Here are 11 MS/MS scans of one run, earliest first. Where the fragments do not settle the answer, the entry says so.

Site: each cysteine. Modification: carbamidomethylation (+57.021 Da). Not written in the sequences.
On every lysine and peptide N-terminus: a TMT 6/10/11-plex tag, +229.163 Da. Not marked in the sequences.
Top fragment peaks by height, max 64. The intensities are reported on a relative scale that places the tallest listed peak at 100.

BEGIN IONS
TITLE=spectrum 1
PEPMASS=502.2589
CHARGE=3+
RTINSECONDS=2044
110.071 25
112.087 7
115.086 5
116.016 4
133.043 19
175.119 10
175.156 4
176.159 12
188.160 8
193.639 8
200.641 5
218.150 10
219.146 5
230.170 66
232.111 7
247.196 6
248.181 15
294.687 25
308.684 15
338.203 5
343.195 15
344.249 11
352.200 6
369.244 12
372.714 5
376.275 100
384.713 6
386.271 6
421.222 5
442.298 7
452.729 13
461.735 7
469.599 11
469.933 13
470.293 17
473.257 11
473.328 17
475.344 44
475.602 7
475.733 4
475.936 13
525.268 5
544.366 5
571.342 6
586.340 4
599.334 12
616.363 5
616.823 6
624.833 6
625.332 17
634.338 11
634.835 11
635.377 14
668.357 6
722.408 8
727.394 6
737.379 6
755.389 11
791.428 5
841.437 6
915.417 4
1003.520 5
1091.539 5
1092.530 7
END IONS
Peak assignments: Imm-R-NH3 at 112.087, Imm-C(cam) at 133.043, b1++ at 193.639, intact tag at 230.170, b3++ at 308.684, b4-H3PO4++ at 343.195, y1 at 376.275, b1 at 386.271, prec-H3PO4+++ at 469.599, prec-H3PO4+++ isotope at 469.933, b2-NH3 at 470.293, y2 at 475.344, b3-NH3 at 599.334, b3 at 616.363, y3 at 635.377, y4 at 722.408, y5-H3PO4 at 791.428
Shortlist:
- RTES(ph)SCVK, probability 0.95
Modified residues: phosphorylation on S4
Explained intensity: 48%

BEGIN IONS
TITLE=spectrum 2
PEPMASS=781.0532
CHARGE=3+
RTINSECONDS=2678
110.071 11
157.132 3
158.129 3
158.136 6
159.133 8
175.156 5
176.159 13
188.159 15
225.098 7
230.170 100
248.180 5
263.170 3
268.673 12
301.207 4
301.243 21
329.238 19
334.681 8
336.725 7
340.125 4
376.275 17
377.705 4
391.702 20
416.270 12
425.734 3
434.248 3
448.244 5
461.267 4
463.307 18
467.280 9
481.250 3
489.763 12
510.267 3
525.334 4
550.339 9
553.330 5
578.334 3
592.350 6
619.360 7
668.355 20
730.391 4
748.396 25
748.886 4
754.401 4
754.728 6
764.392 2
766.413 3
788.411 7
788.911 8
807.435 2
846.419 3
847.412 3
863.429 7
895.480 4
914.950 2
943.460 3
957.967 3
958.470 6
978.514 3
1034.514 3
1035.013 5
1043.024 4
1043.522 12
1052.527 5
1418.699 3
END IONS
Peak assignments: Imm-H at 110.071, internal SH at 225.098, intact tag at 230.170, a1 at 301.243, b1 at 329.238, b4++ at 334.681, internal SHD at 340.125, y1 at 376.275, b5++ at 391.702, b2 at 416.270, b6++ at 448.244, y2 at 463.307, b7-H2O++ at 489.763, y7-H3PO4++ at 510.267, a3 at 525.334, y3 at 550.339, b3 at 553.330, y4-H3PO4 at 619.360, b4 at 668.355, b5-H2O at 764.392, y12-H3PO4++ at 788.411, y12-H3PO4++ isotope at 788.911, b13-H3PO4++ at 847.412, y6-H3PO4 at 863.429, b6 at 895.480, y15-H3PO4++ at 957.967, y15-H3PO4++ isotope at 958.470, b7-H2O at 978.514
Shortlist:
- VSHDNLTVERDES(ph)SSK, probability 0.65
- VSHDNLT(ph)VERDESSSK, probability 0.30
Localization is not certain.

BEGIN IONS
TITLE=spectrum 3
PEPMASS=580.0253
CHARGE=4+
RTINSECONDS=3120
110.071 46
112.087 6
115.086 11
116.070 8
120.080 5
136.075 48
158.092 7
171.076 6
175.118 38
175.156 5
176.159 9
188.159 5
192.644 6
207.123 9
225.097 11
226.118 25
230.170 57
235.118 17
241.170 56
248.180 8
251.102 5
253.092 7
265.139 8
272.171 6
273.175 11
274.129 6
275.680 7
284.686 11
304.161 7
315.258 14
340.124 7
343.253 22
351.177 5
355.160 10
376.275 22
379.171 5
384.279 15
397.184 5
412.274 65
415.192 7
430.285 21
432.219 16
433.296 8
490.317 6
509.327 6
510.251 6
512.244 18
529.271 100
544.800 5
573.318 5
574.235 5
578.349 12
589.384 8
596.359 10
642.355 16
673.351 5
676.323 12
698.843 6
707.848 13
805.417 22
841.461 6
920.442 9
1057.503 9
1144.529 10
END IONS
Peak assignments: Imm-H at 110.071, Imm-R-NH3 at 112.087, Imm-Y at 136.075, y1-NH3 at 158.092, y1 at 175.118, internal PH-CO at 207.123, internal HS at 225.097, internal PQ at 226.118, intact tag at 230.170, internal PH at 235.118, internal HD at 253.092, y4++ at 265.139, y2 at 304.161, a1 at 315.258, internal SHD at 340.124, b1 at 343.253, internal PQE at 355.160, internal SGPH at 379.171, b2-H3PO4 at 412.274, y3-NH3 at 415.192, y3 at 432.219, b3-H3PO4 at 509.327, b2 at 510.251, y4-NH3 at 512.244, y4 at 529.271, internal PHSHD at 574.235, b4-H3PO4 at 596.359, y5 at 642.355, b4-H2O at 676.323, b12-H3PO4++ at 707.848, y6 at 805.417, b7-H3PO4 at 841.461, y7 at 920.442, y8 at 1057.503, y9 at 1144.529
Shortlist:
- LS(ph)PSTSGPHSHDYLPQER, probability 0.95
Modified residues: phosphorylation on S2
Explained intensity: 70%

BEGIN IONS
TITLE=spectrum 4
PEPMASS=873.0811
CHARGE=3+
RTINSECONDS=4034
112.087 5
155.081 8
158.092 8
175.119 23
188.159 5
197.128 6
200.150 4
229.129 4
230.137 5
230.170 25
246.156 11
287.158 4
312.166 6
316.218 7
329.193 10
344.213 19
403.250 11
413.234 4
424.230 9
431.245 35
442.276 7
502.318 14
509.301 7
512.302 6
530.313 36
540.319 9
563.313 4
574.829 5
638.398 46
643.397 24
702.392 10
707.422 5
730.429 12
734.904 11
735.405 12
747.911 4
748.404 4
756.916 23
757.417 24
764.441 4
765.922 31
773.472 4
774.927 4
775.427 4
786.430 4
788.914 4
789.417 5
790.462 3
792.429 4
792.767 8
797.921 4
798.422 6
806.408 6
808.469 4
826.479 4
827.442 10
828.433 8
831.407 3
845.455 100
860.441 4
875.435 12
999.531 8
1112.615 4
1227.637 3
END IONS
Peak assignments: Imm-R-NH3 at 112.087, internal PG at 155.081, y1-NH3 at 158.092, y1 at 175.119, internal PV at 197.128, y2-NH3 at 229.129, intact tag at 230.170, y2 at 246.156, a1 at 316.218, y3-CH4SO at 329.193, b1 at 344.213, a2 at 403.250, b2-H2O at 413.234, b2 at 431.245, y4-CH4SO at 442.276, a3 at 502.318, b3-H2O at 512.302, b3 at 530.313, y10-H3PO4++ at 563.313, y6-CH4SO at 638.398, b4 at 643.397, y6 at 702.392, b5 at 730.429, b6-H2O at 827.442, b6-NH3 at 828.433, b6 at 845.455, b8 at 999.531, b9 at 1112.615, b10 at 1227.637
Shortlist:
- NSVLSDPGLDS(ph)PRTS(ph)PVIM(ox)AR, probability 0.55
- NSVLSDPGLDS(ph)PRT(ph)SPVIM(ox)AR, probability 0.40
Localization is not certain.

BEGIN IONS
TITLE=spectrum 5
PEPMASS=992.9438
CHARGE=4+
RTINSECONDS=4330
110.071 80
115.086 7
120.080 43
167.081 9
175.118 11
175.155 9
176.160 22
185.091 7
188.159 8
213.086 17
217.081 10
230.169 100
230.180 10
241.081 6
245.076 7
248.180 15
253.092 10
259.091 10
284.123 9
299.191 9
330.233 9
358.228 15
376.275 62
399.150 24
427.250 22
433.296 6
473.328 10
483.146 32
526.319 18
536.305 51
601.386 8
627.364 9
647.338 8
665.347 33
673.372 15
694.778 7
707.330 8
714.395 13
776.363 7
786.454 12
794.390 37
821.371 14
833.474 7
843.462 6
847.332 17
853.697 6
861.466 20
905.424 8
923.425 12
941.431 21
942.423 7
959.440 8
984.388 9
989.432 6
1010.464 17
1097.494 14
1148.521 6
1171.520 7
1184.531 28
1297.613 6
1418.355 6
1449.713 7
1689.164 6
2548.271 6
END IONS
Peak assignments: Imm-H at 110.071, Imm-F at 120.080, internal PD-CO at 185.091, internal PD at 213.086, internal SE at 217.081, intact tag at 230.169, internal EE-H2O at 241.081, internal HD at 253.092, internal EE at 259.091, internal PDA at 284.123, a1 at 330.233, b1 at 358.228, y1 at 376.275, internal PDAD at 399.150, b2-H3PO4 at 427.250, internal HDDD at 483.146, b3-H3PO4 at 526.319, y2 at 536.305, b4-H3PO4 at 627.364, y3-H2O at 647.338, y3 at 665.347, y16+++ at 707.330, b5-H3PO4 at 714.395, y4 at 794.390, b20+++ at 853.697, b6-H3PO4 at 861.466, y5-H2O at 905.424, y5 at 923.425, b6-H2O at 941.431, b6-NH3 at 942.423, b6 at 959.440, b15++ at 989.432, y6 at 1010.464, y7 at 1097.494, b8 at 1171.520, y8 at 1184.531, y9 at 1297.613
Shortlist:
- QS(ph)VTSFPDADAFHHQVHDDDLLSSSEEECK, probability 0.99
Modified residues: phosphorylation on S2
Explained intensity: 76%

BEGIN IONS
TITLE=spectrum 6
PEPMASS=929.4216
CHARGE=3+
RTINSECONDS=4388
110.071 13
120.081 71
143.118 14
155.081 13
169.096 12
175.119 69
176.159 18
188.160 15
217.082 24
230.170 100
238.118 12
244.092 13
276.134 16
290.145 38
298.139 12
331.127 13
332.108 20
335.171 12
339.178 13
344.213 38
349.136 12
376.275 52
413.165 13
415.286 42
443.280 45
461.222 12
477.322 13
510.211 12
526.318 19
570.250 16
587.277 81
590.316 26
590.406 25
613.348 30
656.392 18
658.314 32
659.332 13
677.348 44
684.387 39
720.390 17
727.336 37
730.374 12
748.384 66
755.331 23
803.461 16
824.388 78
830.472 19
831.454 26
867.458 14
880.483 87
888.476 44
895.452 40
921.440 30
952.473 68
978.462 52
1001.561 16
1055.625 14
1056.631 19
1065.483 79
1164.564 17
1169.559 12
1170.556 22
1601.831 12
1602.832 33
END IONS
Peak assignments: Imm-F at 120.081, internal GP at 155.081, internal AP at 169.096, y1 at 175.119, internal TD at 217.082, intact tag at 230.170, internal DQ at 244.092, internal AFG at 276.134, y2 at 290.145, internal PAE at 298.139, internal TDD at 332.108, b1 at 344.213, internal PAED at 413.165, a2 at 415.286, b2 at 443.280, y9-H3PO4++ at 461.222, y9++ at 510.211, b3-CH4SO at 526.318, y5-NH3 at 570.250, y5 at 587.277, b3 at 590.316, b4-CH4SO at 613.348, y6 at 658.314, b4-H2O at 659.332, b4 at 677.348, b5-CH4SO at 684.387, a5 at 720.390, y7-H3PO4 at 727.336, b5-H2O at 730.374, b5 at 748.384, y8-H3PO4 at 824.388, b6-CH4SO at 831.454, a6 at 867.458, b7-CH4SO at 888.476, b6 at 895.452, y9-H3PO4 at 921.440, b7 at 952.473, y10-H3PO4 at 978.462, b8-CH4SO at 1001.561, y12-H3PO4 at 1164.564
Shortlist:
- NVM(ox)SAFGLTDDQVSGPPS(ph)APAEDR, probability 0.99
Modified residues: oxidation on M3 and phosphorylation on S18
Explained intensity: 71%

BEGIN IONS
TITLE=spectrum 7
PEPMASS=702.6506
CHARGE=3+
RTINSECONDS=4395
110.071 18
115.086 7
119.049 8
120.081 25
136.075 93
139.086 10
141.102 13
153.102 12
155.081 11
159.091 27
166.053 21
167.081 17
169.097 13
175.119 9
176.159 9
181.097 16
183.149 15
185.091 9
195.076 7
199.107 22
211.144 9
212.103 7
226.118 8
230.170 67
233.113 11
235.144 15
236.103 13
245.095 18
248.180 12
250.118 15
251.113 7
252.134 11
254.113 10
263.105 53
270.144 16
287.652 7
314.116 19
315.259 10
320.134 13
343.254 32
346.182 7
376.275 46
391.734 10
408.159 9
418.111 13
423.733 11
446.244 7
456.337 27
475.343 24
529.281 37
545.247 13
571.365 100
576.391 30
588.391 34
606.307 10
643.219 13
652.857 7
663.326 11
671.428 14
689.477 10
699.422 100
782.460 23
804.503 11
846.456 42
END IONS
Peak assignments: Imm-Y at 136.075, intact tag at 230.170, y2 at 233.113, a1 at 315.259, b1 at 343.254, internal PM(ox)Y at 408.159, b2 at 456.337, b3 at 571.365, a4 at 671.428, b4 at 699.422, b5-CH4SO at 782.460, b5 at 846.456
Shortlist:
- ILDQM(ox)PAT(ph)PSSPM(ox)YVD, probability 0.45
- ILDQM(ox)PATPSS(ph)PM(ox)YVD, probability 0.30
- ILDQM(ox)PATPSSPM(ox)Y(ph)VD, probability 0.10
- ILDQM(ox)PATPS(ph)SPM(ox)YVD, probability 0.05
Localization is not certain.

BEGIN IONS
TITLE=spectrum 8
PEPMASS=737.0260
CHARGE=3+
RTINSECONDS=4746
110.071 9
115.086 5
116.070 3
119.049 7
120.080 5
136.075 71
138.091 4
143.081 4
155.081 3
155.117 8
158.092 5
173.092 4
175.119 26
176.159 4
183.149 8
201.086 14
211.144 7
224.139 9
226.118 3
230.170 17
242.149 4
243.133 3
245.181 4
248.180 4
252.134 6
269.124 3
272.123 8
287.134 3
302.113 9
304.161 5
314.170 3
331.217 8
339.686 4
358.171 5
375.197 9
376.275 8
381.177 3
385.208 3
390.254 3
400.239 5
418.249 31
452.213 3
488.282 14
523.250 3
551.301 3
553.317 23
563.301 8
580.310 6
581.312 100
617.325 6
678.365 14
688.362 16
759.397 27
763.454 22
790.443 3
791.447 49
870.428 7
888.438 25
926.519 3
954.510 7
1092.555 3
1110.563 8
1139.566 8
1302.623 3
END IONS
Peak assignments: internal AA-CO at 115.086, Imm-Y at 136.075, internal AA at 143.081, y1-NH3 at 158.092, internal EA-CO at 173.092, y1 at 175.119, internal PI-CO at 183.149, internal EA at 201.086, internal PI at 211.144, intact tag at 230.170, internal IE at 243.133, internal EAA at 272.123, y2-NH3 at 287.134, y2 at 304.161, internal IEA at 314.170, b1 at 331.217, y3-NH3 at 358.171, y3 at 375.197, internal IEAA at 385.208, a2 at 390.254, b2-H2O at 400.239, b2 at 418.249, y4 at 488.282, a3 at 553.317, b3-H2O at 563.301, b3 at 581.312, y5 at 617.325, b4 at 678.365, y6 at 688.362, y7 at 759.397, a5 at 763.454, b5 at 791.447, y8-H2O at 870.428, y8 at 888.438, a6 at 926.519, b6 at 954.510, b8-H3PO4 at 1110.563
Shortlist:
- TSYPIYS(ph)SIEAAELAER, probability 0.60
- TSYPIYSS(ph)IEAAELAER, probability 0.40
Localization is not certain.

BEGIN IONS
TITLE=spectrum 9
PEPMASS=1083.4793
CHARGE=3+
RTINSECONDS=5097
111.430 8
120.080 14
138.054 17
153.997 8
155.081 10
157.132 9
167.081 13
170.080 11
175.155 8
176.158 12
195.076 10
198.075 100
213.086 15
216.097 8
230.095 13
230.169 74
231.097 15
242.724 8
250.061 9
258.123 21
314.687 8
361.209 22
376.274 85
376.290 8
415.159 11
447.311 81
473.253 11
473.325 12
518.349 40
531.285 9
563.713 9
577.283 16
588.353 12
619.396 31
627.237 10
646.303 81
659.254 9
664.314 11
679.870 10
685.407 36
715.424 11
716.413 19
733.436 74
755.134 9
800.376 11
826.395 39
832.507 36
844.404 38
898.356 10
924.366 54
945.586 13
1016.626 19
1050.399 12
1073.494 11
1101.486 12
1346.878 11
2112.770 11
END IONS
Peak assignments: Imm-F at 120.080, internal ET-H2O at 213.086, internal NT at 216.097, intact tag at 230.169, internal ET at 231.097, b1 at 361.209, y1 at 376.274, y2 at 447.311, y3 at 518.349, b3 at 577.283, y4 at 619.396, b4-H3PO4 at 646.303, y11-NH3++ at 679.870, y5-H2O at 715.424, y5-NH3 at 716.413, y5 at 733.436, y6 at 832.507, b6-H3PO4 at 844.404, b6-H2O at 924.366, y7 at 945.586, y8 at 1016.626, b8-H3PO4 at 1101.486
Shortlist:
- MSES(ph)PTPCSGS(ph)SFEETEALVNTAAK, probability 0.15
- MSES(ph)PTPCSGSS(ph)FEETEALVNTAAK, probability 0.15
- MSES(ph)PTPCSGSSFEET(ph)EALVNTAAK, probability 0.10
- MSESPT(ph)PCSGS(ph)SFEETEALVNTAAK, probability 0.10
- other, probability 0.50
Localization is not certain.

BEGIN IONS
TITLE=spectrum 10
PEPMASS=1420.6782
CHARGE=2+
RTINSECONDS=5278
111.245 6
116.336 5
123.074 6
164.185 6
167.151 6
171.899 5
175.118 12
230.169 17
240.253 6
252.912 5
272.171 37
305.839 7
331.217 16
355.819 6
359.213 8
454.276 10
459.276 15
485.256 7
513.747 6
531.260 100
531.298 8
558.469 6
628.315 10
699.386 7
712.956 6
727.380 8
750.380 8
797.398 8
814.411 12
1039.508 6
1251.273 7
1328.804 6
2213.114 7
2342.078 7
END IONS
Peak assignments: y1 at 175.118, intact tag at 230.169, y2 at 272.171, a1 at 331.217, b1 at 359.213, y4-H3PO4 at 454.276, b3 at 531.260, b4 at 628.315, a5 at 699.386, b5 at 727.380, b6 at 814.411
Shortlist:
- EGDPVSLSTPLETEFGSPSELS(ph)PR, probability 0.85
- other, probability 0.15
Modified residues: phosphorylation on S22
Explained intensity: 61%

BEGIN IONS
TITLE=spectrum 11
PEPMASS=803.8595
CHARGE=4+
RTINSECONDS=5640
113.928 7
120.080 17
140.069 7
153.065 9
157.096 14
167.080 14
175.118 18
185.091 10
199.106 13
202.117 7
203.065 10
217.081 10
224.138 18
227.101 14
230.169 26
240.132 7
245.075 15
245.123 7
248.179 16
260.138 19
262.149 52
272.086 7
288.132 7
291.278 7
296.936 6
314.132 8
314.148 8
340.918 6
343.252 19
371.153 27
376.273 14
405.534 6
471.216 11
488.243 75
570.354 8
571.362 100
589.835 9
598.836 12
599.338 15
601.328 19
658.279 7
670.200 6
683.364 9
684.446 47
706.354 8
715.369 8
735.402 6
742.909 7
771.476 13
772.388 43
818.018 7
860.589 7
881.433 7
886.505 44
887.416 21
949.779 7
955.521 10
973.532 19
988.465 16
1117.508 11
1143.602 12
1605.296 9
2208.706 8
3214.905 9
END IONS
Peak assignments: Imm-F at 120.080, internal PS-CO at 157.096, internal PS-H2O at 167.080, y1 at 175.118, internal PS at 185.091, internal PE-CO at 199.106, internal SD at 203.065, internal TD at 217.081, internal PE at 227.101, intact tag at 230.169, internal DE at 245.075, y2-NH3 at 245.123, y2 at 262.149, internal PES at 314.132, b1 at 343.252, internal PSAD at 371.153, y4-NH3 at 471.216, y4 at 488.243, b3 at 571.362, y5 at 601.328, b4 at 684.446, y6 at 715.369, b5 at 771.476, y7 at 772.388, b6 at 886.505, y8 at 887.416, b7-H2O at 955.521, b7 at 973.532, y9 at 988.465, y10 at 1117.508, b9-H3PO4 at 1143.602
Shortlist:
- LLDLSDSTS(ph)VAS(ph)FPSADETDGNLPESR, probability 0.30
- LLDLSDSTS(ph)VASFPS(ph)ADETDGNLPESR, probability 0.25
- LLDLSDST(ph)SVAS(ph)FPSADETDGNLPESR, probability 0.15
- LLDLSDST(ph)SVASFPS(ph)ADETDGNLPESR, probability 0.15
Localization is not certain.

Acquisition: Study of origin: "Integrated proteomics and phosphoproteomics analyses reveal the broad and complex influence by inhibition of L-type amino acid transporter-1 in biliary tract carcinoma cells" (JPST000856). The sample was prepared from Homo sapiens. Experimental condition: strain: KKU-100; material: biliary tract cancer cells; extract: IMAC phosphopeptide enrichment. Digest: trypsin. MS/MS acquired on Q Exactive.